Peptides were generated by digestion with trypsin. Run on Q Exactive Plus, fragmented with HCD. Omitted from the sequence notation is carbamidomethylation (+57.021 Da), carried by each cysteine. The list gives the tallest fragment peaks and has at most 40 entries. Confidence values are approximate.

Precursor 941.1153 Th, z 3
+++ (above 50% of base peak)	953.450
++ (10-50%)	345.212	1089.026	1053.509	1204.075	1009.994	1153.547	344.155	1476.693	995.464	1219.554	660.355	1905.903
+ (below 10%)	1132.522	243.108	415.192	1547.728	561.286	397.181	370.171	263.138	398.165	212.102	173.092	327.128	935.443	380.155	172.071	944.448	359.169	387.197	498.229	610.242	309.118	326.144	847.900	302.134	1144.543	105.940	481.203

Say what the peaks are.
y3 +PTK (345.212), y5 +SE (561.286), y6 +V (660.355), y9 +GYD (995.464), y10 +H (1132.522), y11 +S (1219.554), y14 +GSL (1476.693), y15 +A (1547.728), y16++ +F (847.900), y18 +PN (1905.903), y18++ (953.450), y19++ +L (1009.994), y20++ +S (1053.509), y21++ +A (1089.026), y22++ +E (1153.547), y23++ +T (1204.075), b2 +AT (173.092), b4 +NG (344.155), b5 +A (415.192), y18-H2O++ (944.448), y22-H2O++ (1144.543), b4-H2O (326.144), b4-NH3 (327.128), b5-H2O (397.181), b5-NH3 (398.165), a5 (387.197), p-NH3+++ (935.443), int(NG) (172.071), int(PN) (212.102), int(NGA) (243.108), int(ATE) (302.134), int(PNF) (359.169)

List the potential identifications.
{"ATNGATEASLPNFAGSLSHGYDVSEPTK": "firm"}

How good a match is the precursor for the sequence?
Theory gives m/z 941.1140; the error is then +1.4 ppm.

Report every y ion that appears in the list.
y3, y5, y6, y9, y10, y11, y14, y15, y16, y18, y19, y20, y21, y22 and y23.